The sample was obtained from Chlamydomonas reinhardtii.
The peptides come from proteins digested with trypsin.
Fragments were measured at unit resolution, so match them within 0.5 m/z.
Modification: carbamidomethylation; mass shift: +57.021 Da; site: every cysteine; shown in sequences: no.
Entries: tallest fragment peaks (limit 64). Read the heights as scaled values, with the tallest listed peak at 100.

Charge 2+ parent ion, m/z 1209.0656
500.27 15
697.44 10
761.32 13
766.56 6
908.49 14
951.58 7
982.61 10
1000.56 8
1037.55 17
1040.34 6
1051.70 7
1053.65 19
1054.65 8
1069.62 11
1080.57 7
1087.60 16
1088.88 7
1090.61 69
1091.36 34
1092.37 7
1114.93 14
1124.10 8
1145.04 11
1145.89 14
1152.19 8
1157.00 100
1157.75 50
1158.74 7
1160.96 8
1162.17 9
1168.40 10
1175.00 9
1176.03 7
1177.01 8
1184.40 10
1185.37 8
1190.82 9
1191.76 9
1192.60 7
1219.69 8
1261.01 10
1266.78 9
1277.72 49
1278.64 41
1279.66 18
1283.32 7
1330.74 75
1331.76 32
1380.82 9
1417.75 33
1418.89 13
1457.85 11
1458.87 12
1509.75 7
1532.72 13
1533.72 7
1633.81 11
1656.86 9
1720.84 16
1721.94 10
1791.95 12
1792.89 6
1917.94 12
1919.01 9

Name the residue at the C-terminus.
R (arginine).

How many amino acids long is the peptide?
26 residues.

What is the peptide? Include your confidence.
VASPVTAASTDSPPVEFGGM(+15.99)PGGGGR
How sure: almost certain
Alternatives: n/a

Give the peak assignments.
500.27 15 y6
697.44 10 b8
761.32 13 y9
766.56 6 b9-18
908.49 14 y10
951.58 7 ?
982.61 10 b11-18 or y21^2
1000.56 8 b11
1037.55 17 y11
1040.34 6 ?
1051.70 7 ?
1053.65 19 ?
1054.65 8 ?
1069.62 11 b12-18
1080.57 7 y23^2
1087.60 16 b12
1088.88 7 ?
1090.61 69 ?
1091.36 34 ?
1092.37 7 ?
1114.93 14 ?
1124.10 8 y24^2
1145.04 11 ?
1145.89 14 ?
1152.19 8 ?
1157.00 100 ?
1157.75 50 ?
1158.74 7 ?
1160.96 8 ?
1162.17 9 ?
1168.40 10 ?
1175.00 9 ?
1176.03 7 ?
1177.01 8 ?
1184.40 10 ?
1185.37 8 ?
1190.82 9 ?
1191.76 9 ?
1192.60 7 ?
1219.69 8 ?
1261.01 10 ?
1266.78 9 ?
1277.72 49 ?
1278.64 41 ?
1279.66 18 ?
1283.32 7 ?
1330.74 75 y14
1331.76 32 y14 isotope
1380.82 9 b15
1417.75 33 y15
1418.89 13 y15 isotope
1457.85 11 ?
1458.87 12 ?
1509.75 7 b16
1532.72 13 y16
1533.72 7 y16 isotope
1633.81 11 y17
1656.86 9 b17
1720.84 16 y18
1721.94 10 y18 isotope
1791.95 12 y19
1792.89 6 y19 isotope
1917.94 12 b20
1919.01 9 b20 isotope

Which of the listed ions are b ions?
b8, b11, b12, b15, b16, b17 and b20.

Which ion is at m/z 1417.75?
That's y15 at m/z 1417.75, in other words the last 15 residues (SPPVEFGGMPGGGGR), charge 1+.

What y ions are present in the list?
y6, y9, y10, y11, y14, y15, y16, y17, y18, y19, y23 and y24.

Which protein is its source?
Argonaute-like protein (CHLRE_16g689647v5, A0A2K3CW87), residues 636 to 661.